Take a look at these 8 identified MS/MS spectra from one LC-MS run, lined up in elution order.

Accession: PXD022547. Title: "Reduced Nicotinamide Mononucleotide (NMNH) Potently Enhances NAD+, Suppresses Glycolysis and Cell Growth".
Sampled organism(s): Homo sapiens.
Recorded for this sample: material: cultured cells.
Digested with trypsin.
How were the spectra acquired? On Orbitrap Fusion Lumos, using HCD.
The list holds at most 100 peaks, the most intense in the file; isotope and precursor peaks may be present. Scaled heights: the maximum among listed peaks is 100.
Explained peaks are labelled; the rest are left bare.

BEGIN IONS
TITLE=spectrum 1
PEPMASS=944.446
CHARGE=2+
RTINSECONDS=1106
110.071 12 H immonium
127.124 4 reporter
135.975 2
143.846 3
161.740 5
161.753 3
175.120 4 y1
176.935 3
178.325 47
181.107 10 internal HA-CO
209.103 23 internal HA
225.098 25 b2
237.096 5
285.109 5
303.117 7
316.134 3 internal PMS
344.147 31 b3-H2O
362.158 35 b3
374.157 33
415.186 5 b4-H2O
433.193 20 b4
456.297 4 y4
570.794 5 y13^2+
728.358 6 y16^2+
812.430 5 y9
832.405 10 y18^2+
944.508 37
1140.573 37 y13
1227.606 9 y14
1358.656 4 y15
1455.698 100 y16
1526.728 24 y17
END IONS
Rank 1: SHHAPMSPGSSGGGGQPLAR (prob. 90%)
Protein match: AT-rich interactive domain-containing protein 1A (ARID1A, O14497)
Neutral mass: 1886.877 Da

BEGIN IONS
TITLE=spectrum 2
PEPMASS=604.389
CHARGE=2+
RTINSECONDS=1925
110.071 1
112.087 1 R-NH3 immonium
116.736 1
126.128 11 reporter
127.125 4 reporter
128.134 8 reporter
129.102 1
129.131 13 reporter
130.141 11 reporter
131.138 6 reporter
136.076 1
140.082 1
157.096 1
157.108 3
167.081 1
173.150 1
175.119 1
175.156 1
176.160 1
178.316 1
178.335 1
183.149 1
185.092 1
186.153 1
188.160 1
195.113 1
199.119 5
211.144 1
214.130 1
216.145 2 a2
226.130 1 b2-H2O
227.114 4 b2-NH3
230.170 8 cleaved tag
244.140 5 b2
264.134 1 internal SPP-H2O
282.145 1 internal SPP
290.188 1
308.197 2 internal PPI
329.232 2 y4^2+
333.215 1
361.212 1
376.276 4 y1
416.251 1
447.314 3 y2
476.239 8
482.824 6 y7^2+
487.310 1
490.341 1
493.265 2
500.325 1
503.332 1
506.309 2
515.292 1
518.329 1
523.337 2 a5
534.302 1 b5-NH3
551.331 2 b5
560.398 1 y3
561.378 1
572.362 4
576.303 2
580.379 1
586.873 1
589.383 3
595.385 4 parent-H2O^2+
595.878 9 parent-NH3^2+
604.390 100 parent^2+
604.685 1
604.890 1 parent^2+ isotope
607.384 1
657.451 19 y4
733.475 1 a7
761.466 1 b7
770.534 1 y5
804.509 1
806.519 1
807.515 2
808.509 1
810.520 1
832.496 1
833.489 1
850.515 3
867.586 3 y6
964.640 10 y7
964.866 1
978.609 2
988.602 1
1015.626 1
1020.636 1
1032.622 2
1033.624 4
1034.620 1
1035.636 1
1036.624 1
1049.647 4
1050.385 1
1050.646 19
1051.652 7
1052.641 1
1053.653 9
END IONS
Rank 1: RSPPIPLAK(+229.16) (prob. 99%)
Protein match: Protein disulfide-isomerase A4 (PDIA4, P13667)
Neutral mass: 1206.763 Da

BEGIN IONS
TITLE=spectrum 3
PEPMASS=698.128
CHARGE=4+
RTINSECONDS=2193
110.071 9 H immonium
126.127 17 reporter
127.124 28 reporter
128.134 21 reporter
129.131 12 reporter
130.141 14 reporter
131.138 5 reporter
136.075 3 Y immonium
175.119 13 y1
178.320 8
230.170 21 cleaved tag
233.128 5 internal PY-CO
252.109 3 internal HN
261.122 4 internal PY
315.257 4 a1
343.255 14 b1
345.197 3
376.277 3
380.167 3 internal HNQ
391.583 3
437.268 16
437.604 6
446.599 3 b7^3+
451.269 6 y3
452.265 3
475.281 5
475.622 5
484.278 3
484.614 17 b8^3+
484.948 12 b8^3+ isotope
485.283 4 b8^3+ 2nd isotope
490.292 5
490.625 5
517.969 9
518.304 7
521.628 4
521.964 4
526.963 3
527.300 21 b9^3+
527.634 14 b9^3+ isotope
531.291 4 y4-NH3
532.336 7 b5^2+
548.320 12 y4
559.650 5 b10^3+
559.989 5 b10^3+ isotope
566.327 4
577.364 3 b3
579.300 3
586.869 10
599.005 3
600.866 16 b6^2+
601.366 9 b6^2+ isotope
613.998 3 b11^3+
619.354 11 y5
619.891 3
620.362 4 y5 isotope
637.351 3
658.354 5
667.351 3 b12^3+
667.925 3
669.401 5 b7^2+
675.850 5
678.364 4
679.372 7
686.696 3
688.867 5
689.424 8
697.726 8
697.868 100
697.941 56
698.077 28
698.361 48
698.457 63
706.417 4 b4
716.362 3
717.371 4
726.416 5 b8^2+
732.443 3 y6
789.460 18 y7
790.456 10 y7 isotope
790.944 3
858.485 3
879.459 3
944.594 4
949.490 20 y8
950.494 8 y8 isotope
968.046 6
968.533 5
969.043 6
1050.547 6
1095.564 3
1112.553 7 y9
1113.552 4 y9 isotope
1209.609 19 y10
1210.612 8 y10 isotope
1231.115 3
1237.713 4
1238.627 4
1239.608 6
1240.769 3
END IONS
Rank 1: (+229.16)-LPHEK(+229.16)HHNQPYC(+57.02)GIAPYIR as its M+1 isotope (prob. 99%)
Protein match: U1 small nuclear ribonucleoprotein 70 kDa (SNRNP70, P08621)
Neutral mass: 2788.483 Da (M+1 peak)

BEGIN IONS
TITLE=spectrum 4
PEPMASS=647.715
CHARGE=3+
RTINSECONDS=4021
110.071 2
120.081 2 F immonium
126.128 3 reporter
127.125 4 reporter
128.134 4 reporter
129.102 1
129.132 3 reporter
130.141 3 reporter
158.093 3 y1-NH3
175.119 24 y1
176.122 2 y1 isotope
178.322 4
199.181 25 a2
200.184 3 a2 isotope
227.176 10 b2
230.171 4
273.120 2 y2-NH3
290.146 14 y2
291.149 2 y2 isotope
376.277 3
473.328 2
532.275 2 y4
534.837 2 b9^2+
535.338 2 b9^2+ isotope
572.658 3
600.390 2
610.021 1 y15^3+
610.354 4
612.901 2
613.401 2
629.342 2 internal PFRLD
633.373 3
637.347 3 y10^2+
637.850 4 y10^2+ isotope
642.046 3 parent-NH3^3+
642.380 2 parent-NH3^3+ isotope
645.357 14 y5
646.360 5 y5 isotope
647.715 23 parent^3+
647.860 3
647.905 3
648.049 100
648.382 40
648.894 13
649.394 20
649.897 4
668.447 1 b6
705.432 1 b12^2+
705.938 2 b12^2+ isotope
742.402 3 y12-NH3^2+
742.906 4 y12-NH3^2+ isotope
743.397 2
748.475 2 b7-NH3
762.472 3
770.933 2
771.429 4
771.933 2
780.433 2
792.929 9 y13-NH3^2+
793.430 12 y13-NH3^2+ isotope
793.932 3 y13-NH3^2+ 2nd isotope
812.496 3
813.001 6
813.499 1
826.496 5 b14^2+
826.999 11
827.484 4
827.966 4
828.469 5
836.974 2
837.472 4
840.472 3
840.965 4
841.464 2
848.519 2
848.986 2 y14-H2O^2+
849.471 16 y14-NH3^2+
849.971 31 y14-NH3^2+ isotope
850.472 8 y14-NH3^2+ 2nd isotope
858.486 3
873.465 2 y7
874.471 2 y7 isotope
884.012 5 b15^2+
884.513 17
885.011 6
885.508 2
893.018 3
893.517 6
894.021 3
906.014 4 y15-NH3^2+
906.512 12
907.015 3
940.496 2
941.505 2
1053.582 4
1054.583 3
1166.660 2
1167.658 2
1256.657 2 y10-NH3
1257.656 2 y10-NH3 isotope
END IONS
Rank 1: IILTARPFRLDLLEDR (prob. 99%)
Protein match: Neutral alpha-glucosidase AB (GANAB, Q14697)
Neutral mass: 1940.123 Da

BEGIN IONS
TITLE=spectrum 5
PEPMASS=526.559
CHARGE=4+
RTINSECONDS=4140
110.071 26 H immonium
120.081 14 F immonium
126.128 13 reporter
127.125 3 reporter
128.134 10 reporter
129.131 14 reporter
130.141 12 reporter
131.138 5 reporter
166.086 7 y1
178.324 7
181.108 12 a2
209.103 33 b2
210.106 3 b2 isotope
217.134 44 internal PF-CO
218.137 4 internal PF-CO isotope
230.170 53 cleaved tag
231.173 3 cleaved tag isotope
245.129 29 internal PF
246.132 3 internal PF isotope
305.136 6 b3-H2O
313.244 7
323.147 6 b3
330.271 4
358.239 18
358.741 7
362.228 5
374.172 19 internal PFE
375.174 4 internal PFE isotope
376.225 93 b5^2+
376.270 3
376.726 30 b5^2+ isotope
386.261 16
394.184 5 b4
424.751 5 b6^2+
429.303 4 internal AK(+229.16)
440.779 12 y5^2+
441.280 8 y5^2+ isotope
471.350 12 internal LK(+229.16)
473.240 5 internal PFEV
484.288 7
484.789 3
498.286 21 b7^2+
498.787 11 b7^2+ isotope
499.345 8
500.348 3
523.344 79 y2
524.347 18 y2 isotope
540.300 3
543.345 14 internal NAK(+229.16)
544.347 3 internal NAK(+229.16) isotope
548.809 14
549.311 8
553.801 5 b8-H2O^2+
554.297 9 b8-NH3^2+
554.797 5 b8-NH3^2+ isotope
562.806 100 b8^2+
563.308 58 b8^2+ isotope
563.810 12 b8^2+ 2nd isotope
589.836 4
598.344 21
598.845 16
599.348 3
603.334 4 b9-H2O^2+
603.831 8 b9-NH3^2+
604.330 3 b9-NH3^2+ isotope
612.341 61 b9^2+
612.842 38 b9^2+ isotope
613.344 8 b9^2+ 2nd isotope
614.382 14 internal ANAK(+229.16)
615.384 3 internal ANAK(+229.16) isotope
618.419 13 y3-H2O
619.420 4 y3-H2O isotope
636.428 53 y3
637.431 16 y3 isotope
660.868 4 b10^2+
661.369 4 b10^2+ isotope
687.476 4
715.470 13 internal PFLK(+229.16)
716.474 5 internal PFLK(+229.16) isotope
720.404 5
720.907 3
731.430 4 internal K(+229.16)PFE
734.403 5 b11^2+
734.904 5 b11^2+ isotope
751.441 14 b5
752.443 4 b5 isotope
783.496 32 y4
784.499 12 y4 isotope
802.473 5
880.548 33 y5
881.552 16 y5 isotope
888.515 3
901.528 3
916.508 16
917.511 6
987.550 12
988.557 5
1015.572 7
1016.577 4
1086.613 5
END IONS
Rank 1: HANAK(+229.16)PFEVPFLK(+229.16)F (prob. 99%)
Protein match: ADP-sugar pyrophosphatase (NUDT5, Q9UKK9)
Neutral mass: 2102.207 Da

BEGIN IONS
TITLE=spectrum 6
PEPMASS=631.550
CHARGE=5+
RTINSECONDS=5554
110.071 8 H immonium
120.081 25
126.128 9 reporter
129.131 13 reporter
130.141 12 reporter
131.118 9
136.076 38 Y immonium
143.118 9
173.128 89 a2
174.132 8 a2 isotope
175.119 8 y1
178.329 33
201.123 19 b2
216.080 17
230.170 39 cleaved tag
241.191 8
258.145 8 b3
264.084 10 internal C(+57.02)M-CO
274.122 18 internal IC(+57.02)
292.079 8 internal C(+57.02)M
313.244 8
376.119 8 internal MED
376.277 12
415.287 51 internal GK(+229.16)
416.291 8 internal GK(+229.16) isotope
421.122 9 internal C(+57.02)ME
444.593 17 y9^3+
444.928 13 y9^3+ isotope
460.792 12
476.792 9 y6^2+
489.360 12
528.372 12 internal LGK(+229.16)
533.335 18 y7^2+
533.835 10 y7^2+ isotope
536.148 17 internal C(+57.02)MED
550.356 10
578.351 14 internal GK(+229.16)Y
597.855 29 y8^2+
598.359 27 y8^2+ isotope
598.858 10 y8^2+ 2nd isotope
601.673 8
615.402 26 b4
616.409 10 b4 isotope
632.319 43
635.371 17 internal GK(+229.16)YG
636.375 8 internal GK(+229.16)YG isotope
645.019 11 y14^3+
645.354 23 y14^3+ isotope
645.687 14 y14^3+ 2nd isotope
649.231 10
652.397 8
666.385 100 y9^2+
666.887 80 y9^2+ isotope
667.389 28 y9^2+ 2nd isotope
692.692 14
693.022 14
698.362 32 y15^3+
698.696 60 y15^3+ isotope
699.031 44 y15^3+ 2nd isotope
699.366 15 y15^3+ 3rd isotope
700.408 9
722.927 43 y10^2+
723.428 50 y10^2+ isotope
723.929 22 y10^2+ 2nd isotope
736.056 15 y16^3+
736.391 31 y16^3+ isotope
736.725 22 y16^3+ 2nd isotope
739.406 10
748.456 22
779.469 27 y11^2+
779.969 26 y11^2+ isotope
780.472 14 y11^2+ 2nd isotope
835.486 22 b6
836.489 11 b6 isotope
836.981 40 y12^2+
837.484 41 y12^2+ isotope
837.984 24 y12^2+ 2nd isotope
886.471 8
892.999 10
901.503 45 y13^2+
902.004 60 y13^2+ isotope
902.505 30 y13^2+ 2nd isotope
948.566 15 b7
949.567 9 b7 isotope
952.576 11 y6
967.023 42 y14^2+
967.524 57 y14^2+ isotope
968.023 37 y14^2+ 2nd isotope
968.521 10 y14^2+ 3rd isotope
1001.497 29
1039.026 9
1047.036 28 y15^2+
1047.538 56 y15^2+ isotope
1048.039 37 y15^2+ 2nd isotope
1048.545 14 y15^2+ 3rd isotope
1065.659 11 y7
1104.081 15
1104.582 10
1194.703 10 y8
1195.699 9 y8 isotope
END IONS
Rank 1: SLGK(+229.16)YGIIC(+57.02)MEDLIHEIYTVGK(+229.16)R (prob. 99%)
Protein match: Large ribosomal subunit protein uL30 (RPL7, P18124)
Neutral mass: 3152.714 Da

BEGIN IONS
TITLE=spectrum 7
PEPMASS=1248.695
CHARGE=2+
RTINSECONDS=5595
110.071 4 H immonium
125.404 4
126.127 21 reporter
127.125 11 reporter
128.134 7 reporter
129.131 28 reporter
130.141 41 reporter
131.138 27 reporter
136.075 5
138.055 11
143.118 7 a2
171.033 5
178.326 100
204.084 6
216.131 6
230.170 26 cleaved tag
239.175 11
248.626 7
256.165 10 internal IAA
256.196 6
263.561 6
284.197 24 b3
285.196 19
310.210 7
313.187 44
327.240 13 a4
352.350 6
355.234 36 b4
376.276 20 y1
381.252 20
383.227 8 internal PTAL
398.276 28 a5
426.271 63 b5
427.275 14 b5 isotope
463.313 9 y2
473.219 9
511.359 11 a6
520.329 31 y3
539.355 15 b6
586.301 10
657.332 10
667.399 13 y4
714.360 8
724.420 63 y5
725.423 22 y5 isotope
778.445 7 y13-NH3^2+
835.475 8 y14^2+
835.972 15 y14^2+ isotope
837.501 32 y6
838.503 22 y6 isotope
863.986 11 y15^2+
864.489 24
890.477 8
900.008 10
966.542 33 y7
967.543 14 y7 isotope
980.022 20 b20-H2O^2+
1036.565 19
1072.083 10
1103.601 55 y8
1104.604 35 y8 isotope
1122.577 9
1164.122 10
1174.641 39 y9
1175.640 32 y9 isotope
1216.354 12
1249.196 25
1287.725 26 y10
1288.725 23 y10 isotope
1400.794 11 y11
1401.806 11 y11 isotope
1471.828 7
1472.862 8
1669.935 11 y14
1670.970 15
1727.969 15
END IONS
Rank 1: GLIAAIC(+57.02)AGPTALLAHEIGFGSK(+229.16) (prob. 99%)
Protein match: Parkinson disease protein 7 (PARK7, Q99497)
Neutral mass: 2495.375 Da

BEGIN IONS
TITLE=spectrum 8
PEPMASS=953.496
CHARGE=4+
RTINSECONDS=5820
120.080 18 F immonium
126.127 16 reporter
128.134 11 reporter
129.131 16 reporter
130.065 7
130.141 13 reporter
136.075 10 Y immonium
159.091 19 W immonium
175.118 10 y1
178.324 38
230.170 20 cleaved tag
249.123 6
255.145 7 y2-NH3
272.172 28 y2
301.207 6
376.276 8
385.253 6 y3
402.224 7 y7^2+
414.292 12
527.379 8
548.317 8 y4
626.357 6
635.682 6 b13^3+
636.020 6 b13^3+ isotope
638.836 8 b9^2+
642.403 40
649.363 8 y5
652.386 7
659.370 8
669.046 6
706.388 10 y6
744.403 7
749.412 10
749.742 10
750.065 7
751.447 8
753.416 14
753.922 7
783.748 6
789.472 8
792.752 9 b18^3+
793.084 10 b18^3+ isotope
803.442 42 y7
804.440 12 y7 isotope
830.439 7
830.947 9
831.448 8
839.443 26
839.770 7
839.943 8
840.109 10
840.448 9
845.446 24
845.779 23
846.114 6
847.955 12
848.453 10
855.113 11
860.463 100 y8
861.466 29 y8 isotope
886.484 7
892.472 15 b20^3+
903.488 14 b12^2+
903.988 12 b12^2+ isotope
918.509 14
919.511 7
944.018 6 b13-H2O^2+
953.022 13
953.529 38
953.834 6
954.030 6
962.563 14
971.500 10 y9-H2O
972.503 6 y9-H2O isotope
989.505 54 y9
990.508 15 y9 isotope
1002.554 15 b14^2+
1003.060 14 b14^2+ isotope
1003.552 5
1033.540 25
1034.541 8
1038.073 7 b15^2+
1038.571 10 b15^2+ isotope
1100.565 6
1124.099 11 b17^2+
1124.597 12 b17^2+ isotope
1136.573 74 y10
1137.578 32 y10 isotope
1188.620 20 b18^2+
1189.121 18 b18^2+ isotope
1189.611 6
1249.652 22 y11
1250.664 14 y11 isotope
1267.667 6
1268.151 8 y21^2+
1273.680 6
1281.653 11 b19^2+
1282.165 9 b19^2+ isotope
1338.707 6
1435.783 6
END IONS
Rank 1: ALLDFEDK(+229.16)DGDK(+229.16)VVAGDEWLFEGPGTYIPR (prob. 99%)
Protein match: Major vault protein (MVP, Q14764)
Neutral mass: 3809.955 Da